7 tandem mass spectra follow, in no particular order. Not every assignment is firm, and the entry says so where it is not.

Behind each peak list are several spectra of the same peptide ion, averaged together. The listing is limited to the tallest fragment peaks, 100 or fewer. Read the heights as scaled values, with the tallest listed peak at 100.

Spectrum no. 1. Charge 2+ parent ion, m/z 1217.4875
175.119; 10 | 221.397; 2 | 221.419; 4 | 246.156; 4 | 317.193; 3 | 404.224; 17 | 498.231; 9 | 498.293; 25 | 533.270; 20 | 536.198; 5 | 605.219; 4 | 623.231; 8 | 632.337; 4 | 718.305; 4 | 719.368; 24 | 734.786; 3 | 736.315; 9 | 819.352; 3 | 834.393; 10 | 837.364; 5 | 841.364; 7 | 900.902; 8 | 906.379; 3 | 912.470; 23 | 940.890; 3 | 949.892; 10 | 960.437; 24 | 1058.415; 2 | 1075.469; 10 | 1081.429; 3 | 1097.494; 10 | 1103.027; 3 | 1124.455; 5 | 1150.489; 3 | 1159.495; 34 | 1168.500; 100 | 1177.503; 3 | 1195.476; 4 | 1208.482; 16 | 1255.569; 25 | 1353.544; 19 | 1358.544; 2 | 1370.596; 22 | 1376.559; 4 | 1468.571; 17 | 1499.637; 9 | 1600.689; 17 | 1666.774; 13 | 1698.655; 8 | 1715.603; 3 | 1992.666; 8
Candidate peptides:
#1 ADYADSLTEN[+0.9840]GTHGS[+79.9663]DSVESAAR (99%)
Molecular formula: C94H145N28O46P | Protein match: Nucleoside diphosphate kinase (ndk, P0A763) | Order not shown by the fragments: A1-D2, Y3-D5, G11-T12, G14-S15
Fragment assignments: p-H3PO4^2 at 1168.500, y13-H3PO4 at 1255.569, y7 at 719.368, y10-H3PO4 at 960.437, y14-H3PO4 at 1370.596, y5 at 533.270, y13 at 1353.544, y4 at 404.224, y16-H3PO4 at 1600.689, y14 at 1468.571, p-H2O^2 at 1208.482, y18^2 at 949.892, y11-H3PO4 at 1097.494, y21-H3PO4^2 at 1075.469, y1 at 175.119, y8 at 834.393, y15-H3PO4 at 1499.637, b7 at 736.315, y18-H3PO4^2 at 900.902, b6 at 623.231, y16 at 1698.655, b5 at 536.198, y21^2 at 1124.455, b8 at 837.364, b13 at 1376.559, y2 at 246.156, y11 at 1195.476, y6 at 632.337, b7-H2O at 718.305, b6-H2O at 605.219, y3 at 317.193, b16 at 1715.603, b10 at 1081.429, y17^2 at 906.379, y18-H2O^2 at 940.890, y14^2 at 734.786, b8-H2O at 819.352, y10 at 1058.415, b13-H2O at 1358.544

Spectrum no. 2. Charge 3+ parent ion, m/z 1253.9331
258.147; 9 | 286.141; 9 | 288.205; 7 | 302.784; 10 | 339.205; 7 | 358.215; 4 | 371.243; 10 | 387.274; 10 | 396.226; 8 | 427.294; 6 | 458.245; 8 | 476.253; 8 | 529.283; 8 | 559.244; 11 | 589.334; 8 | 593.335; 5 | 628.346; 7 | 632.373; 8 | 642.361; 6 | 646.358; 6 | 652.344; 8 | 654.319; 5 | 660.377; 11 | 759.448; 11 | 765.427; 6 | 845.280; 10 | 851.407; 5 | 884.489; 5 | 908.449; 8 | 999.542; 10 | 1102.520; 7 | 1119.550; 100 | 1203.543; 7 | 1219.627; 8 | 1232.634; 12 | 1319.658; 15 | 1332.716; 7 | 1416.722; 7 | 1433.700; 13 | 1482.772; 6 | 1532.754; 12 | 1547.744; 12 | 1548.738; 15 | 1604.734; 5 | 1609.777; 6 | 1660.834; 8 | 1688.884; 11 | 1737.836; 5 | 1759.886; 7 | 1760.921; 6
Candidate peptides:
#1 AGISFLAVYDGSC[+57.0215]FDPVQ[+0.9840]AVIN[+0.9840]NSLPNYNEDVLR (75%)
#2 AGISFLAVYDGSC[+57.0215]FDPVQAVIN[+0.9840]N[+0.9840]SLPNYNEDVLR (10%)
Positional isomers that this scan does not fully resolve.
Protein match: Asparagine--tRNA ligase (asnS, P0A8M0)
Fragment assignments under the best match: y9 at 1119.550, y13 at 1548.738, y11 at 1319.658, y12 at 1433.700, y10 at 1232.634, b7 at 660.377, b8 at 759.448, y3 at 387.274, int. GIS at 258.147, b6 at 589.334, a7 at 632.373, b5 at 476.253, y7 at 908.449, b5-H2O at 458.245, y9-NH3 at 1102.520, y2 at 288.205, y15 at 1760.921, b7-H2O at 642.361

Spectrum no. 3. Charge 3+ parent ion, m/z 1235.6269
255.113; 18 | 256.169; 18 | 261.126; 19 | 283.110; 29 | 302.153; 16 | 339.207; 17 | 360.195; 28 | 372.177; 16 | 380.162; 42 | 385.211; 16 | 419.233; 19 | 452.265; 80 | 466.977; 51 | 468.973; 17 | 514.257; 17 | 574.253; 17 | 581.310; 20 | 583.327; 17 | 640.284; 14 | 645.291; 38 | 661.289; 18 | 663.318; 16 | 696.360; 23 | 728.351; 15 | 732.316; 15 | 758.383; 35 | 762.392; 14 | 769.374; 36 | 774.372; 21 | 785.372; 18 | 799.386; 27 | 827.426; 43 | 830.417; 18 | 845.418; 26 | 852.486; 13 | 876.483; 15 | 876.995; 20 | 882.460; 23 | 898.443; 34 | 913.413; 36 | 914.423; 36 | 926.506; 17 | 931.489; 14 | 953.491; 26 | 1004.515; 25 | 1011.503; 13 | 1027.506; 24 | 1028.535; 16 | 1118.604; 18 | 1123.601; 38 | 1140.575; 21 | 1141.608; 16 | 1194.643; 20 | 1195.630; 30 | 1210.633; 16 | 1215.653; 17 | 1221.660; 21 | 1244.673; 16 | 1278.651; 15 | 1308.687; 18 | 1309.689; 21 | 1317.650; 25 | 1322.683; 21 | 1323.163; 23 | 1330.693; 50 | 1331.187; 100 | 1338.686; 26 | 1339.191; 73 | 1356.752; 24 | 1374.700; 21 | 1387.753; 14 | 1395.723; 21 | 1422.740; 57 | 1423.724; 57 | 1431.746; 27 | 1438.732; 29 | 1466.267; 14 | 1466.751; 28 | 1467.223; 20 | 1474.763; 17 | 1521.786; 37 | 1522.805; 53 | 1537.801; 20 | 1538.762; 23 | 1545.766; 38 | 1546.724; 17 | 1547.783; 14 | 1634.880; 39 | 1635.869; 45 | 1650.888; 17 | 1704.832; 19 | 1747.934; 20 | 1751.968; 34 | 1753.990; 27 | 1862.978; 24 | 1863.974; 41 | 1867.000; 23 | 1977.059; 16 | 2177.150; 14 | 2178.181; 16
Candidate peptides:
#1 AAIEEM[+15.9949]LASLPAEWSNIDILVNNAGLALGMEPAHK (99%)
Molecular formula: C163H262N42O52S2 | Order not shown by the fragments: A1-I3, S9-L10, P11-W14, S15-I17, G25-L26, G29-M30, P32-K35
Fragment assignments: y25^2 isotope at 1331.187, y4 at 452.265, y14 at 1422.740, y14 isotope at 1423.724, y29^2 at 1522.805, y25^2 at 1330.693, y16 isotope at 1635.869, y18 isotope at 1863.974, y16 at 1634.880, y11 at 1123.601, y15 at 1521.786, y7 at 769.374, b9-H2O at 914.423, b12-H2O at 1195.630, y28^2 isotope at 1466.751, b8 at 845.418, y9 at 953.491, y18 at 1862.978, b10-H2O at 1027.506, y8 at 882.460, y13 isotope at 1309.689, b7 at 774.372, y5 at 581.310, y17 at 1747.934, y12 at 1194.643, b6 at 661.289, b3 at 256.169, y13 at 1308.687, b5 at 514.257, y21 isotope at 2178.181, b4 at 385.211, int. LGM at 302.153, int. IEE at 372.177, b13-CH4SO at 1278.651, y21 at 2177.150, y28^2 at 1466.267

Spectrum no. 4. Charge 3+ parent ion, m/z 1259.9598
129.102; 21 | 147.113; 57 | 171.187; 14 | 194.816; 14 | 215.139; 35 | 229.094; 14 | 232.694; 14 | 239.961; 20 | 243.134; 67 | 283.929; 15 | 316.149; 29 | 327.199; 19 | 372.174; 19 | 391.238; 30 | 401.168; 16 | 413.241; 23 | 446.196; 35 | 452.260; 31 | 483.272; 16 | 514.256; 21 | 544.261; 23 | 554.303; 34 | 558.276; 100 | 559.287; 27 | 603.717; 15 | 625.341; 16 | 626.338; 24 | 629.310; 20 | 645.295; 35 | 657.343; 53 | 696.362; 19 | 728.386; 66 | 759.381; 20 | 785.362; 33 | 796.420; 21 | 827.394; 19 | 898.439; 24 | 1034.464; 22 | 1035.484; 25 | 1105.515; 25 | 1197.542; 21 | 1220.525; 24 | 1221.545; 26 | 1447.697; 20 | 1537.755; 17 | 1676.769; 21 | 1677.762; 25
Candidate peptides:
#1 AAIEEMLASLPAEWC[+57.0215]NIDILVNNAGLALGM[+15.9949]EPAHK (60%)
Fragment assignments: y1 at 147.113, b6 at 645.295, y7 at 785.362, y4 at 452.260, y8 at 898.439, b5 at 514.256, y1-H2O at 129.102, y15 at 1537.755

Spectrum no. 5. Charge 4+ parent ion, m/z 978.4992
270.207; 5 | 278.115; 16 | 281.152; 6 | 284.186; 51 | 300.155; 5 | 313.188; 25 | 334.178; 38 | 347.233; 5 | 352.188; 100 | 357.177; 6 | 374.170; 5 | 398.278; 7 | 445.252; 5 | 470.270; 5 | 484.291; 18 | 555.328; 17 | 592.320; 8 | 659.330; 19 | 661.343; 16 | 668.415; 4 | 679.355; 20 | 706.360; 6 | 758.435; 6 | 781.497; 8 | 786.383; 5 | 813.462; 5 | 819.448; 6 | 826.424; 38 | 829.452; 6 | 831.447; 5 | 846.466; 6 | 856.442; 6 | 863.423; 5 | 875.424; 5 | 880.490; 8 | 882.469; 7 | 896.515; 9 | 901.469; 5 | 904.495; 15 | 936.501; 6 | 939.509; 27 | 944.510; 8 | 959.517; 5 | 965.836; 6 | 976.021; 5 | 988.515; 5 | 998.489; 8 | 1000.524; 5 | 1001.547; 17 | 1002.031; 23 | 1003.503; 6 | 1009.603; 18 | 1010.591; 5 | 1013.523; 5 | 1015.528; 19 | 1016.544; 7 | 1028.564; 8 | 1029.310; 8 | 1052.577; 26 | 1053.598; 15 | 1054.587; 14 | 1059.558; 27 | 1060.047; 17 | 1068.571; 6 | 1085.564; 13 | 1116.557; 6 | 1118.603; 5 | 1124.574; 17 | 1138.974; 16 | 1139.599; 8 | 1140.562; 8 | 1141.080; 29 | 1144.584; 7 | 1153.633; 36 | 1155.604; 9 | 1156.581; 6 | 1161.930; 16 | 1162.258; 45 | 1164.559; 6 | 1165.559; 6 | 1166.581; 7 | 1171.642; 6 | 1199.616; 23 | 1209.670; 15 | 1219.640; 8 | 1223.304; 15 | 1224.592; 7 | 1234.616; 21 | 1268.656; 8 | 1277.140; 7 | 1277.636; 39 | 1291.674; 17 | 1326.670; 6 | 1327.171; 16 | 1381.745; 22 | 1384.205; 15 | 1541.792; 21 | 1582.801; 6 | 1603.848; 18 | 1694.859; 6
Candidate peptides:
#1 AGIALN[+0.9840]DN[+0.9840]FVKLVSWYDN[+0.9840]ETGYSNKVLDLIAHISK (50%)
#2 AGIALN[+0.9840]DN[+0.9840]FVKLVSWYDNETGYSN[+0.9840]KVLDLIAHISK (35%)
Positional isomers that this scan does not fully resolve.
Protein match: Glyceraldehyde-3-phosphate dehydrogenase A (gapA, P0A9B2)
Fragment assignments under the best match: y22^2 at 1277.636, y20^2 at 1141.080, y19^2 at 1059.558, b4 at 313.188, y18^2 at 1002.031, y9 at 1009.603, y4 at 484.291, y5 at 555.328, y19^2 isotope at 1060.047, y23^2 at 1327.171, y8 at 896.515, y17^2 at 944.510, y7 at 781.497, y22-H2O^2 at 1268.656, y15^2 at 829.452, b18-H2O^2 at 1003.503, y3 at 347.233, int. ALN[+0.9840] at 300.155, y9 isotope at 1010.591, y6 at 668.415

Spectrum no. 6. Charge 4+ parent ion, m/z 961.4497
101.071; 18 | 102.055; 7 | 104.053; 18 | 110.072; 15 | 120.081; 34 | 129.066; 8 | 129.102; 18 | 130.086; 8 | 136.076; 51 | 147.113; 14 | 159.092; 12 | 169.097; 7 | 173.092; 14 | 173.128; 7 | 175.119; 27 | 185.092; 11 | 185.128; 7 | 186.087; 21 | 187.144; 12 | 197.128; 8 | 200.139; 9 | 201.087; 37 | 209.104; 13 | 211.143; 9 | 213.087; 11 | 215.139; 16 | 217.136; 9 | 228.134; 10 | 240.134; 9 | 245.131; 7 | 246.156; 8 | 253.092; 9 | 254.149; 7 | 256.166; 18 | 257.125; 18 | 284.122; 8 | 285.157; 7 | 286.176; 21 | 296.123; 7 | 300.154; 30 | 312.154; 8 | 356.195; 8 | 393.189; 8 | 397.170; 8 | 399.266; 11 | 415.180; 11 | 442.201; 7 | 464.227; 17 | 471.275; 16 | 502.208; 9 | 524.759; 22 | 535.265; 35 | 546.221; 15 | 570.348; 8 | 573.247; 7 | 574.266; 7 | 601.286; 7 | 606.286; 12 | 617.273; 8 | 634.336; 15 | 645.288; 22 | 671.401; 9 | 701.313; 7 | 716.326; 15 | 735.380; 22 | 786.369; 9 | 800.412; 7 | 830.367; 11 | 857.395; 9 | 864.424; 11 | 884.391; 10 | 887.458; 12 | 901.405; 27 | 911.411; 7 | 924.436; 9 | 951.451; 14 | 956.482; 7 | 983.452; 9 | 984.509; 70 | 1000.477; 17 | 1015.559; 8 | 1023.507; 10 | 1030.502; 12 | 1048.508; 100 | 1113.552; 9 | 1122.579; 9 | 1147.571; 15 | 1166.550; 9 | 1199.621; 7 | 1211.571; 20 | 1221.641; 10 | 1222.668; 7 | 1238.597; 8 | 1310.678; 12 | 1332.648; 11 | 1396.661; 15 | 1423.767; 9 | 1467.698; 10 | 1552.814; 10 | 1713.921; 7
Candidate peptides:
#1 AEVMDVAN[+0.9840]AVLDGTDAVMLSAETAAGQYPSETVAAM[+15.9949]AR (45%)
#2 AEVMDVANAVLDGTDAVMLSAETAAGQ[+0.9840]YPSETVAAM[+15.9949]AR (45%)
Positional isomers that this scan does not fully resolve.
Protein match: Pyruvate kinase II (pykA, P21599)
Fragment assignments under the best match: y10 at 1048.508, y10-CH4SO at 984.509, immonium Y at 136.076, b2 at 201.087, y5 at 535.265, b3 at 300.154, y1 at 175.119, y10^2 at 524.759, b6 at 645.288, y7 at 735.380, int. GQ at 186.087, y11 at 1211.571, immonium Q at 101.071, immonium M at 104.053, int. AGQ at 257.125, y4 at 464.227, b5 at 546.221, y6 at 634.336, y11-CH4SO at 1147.571, b7 at 716.326, y13 at 1396.661, a2 at 173.092, y9 at 951.451, y10-H2O at 1030.502, y11^2 at 606.286, y9-CH4SO at 887.458, y8 at 864.424, int. PSET at 415.180, y13-CH4SO at 1332.648, int. PS at 185.092, y14 at 1467.698, b9-H2O at 884.391, int. ML-CO at 217.136, b10-H2O at 983.452, int. AG at 129.066, y2 at 246.156, y3 at 393.189, immonium E at 102.055, int. ML at 245.131

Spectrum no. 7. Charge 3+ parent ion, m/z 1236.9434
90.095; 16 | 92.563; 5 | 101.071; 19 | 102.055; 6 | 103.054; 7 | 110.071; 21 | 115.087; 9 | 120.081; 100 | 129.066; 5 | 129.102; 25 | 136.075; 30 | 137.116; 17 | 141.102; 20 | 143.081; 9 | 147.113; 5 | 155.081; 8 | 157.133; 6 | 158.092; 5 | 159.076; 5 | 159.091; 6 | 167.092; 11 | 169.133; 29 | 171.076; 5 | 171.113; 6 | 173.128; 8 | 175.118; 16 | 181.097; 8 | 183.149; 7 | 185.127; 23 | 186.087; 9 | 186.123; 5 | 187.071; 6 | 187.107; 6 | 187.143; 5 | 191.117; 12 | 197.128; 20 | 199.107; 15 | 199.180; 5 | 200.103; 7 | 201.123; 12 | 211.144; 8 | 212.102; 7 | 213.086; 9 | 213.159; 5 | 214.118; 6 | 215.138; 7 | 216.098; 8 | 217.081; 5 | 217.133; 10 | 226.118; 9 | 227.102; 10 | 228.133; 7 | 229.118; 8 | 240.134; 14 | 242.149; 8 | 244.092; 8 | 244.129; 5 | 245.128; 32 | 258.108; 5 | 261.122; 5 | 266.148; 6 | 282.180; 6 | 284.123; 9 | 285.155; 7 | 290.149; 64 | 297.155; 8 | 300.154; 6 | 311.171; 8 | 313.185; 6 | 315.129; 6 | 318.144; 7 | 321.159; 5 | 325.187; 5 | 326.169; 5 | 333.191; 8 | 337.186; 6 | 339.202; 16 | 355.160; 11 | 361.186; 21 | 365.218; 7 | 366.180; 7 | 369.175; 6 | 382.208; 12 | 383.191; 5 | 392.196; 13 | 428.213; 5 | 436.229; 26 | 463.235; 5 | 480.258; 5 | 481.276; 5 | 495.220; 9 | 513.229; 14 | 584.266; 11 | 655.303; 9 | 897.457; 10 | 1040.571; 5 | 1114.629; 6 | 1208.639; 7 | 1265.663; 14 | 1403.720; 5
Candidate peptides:
#1 AAFAFPAPVAN[+0.9840]VESDVGC[+57.0215]LELFHGPTLAFKDFGGR (60%)
Fragment assignments: immonium F at 120.081, b3 at 290.149, y4 at 436.229, b4 at 361.186, immonium H at 110.071, int. APVA at 339.202, y1 at 175.118, y12 at 1265.663, y8 at 897.457, b2 at 143.081, a2 at 115.087, a4 at 333.191, int. FAF at 366.180, y11 at 1208.639, int. PAPV at 365.218, int. PAP at 266.148, immonium E at 102.055, int. FAFP at 463.235, int. PVAN[+0.9840] at 383.191, y1-NH3 at 158.092

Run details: The sample analysed here came from Escherichia coli. Fragmentation was carried out by HCD.